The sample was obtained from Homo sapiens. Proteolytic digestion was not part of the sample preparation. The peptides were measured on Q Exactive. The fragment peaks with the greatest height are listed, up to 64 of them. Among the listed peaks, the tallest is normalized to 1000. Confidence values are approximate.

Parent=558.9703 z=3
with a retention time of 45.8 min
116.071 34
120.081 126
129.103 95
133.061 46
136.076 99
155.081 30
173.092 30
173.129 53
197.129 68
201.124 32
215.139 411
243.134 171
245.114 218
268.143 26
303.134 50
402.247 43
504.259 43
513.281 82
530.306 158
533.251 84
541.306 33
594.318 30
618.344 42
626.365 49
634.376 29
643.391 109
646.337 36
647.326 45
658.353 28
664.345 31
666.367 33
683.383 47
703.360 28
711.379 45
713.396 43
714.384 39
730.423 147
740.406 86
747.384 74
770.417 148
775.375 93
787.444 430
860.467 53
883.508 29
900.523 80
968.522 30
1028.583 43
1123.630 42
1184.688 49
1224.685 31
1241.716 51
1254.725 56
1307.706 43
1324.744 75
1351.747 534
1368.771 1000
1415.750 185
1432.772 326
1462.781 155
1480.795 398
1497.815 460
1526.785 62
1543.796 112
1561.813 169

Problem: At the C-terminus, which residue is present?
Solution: Asparagine, N.

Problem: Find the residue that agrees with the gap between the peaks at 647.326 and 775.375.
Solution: The gap amounts to 128.049; the matching residue is glutamine (Q) at residue mass 128.059.

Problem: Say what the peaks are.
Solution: 133.061: y(1) +N | 402.247: y(3) +RL | 530.306: y(4) +Q | 643.391: y(5) +L | 730.423: y(6) +S | 787.444: y(7) +G | 900.523: y(8) +L | 1028.583: y(9) +Q | 1184.688: y(10) +R | 666.367: y(11) 2+ +M[Oxidation] | 1432.772: y(12) +T | 1561.813: y(13) +E | 243.134: b(2) +LE | 647.326: b(5) +TM[Oxidation]R | 775.375: b(6) +Q | 513.281: y(4)-NH3 | 626.365: y(5)-NH3 | 713.396: y(6)-NH3 | 770.417: y(7)-NH3 | 883.508: y(8)-NH3 | 1368.771: y(12)-CH4SO | 1415.750: y(12)-NH3 | 1497.815: y(13)-CH4SO | 1543.796: y(13)-H2O | 711.379: b(6)-CH4SO | 968.522: b(9)-CH4SO | 215.139: a(2) | 747.384: a(6) | 533.251: TM[Oxidation]RQ internal

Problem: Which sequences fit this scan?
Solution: LETM[Oxidation]RQLGSLQRLN, probability 99%

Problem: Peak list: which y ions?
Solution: y1, y3, y4, y5, y6, y7, y8, y9, y10, y11, y12 and y13.

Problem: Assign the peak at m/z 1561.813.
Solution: mz=1561.813; ion=y(13); description=the last 13 residues (ETMRQLGSLQRLN), charge 1+

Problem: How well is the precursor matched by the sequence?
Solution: The calculated value is m/z 558.9700, and the resulting error is +0.5 ppm.